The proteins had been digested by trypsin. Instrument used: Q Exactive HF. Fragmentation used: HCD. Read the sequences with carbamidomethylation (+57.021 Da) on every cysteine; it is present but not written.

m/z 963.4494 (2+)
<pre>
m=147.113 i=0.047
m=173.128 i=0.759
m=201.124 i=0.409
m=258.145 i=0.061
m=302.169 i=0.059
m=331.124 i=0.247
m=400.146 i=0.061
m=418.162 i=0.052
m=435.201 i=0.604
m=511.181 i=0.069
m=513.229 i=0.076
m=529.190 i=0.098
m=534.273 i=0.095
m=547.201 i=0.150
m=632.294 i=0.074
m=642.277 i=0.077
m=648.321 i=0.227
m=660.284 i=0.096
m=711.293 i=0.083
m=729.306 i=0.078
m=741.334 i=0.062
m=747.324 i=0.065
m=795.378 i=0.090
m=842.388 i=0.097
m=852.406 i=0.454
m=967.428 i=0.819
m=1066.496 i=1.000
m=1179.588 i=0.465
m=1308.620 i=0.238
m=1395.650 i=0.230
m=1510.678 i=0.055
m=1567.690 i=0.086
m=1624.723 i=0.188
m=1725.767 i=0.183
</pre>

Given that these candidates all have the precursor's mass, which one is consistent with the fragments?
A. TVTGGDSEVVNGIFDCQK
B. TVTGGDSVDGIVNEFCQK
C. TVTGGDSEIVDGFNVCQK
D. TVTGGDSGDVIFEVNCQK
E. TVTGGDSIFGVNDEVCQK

Answer: C

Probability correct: 99%
Fragment assignments:
y1 147.11
a2 173.13
b2 201.12
y2-NH3 258.15
b3 302.17
internal-TGGD 331.12
y3 435.20
b6-H2O 513.23
y4 534.27
y5 648.32
b8-H2O 729.31
b8 747.32
y6 795.38
b9-H2O 842.39
y7 852.41
y8 967.43
y9 1066.50
y10 1179.59
y11 1308.62
y12 1395.65
y13 1510.68
y14 1567.69
y15 1624.72
y16 1725.77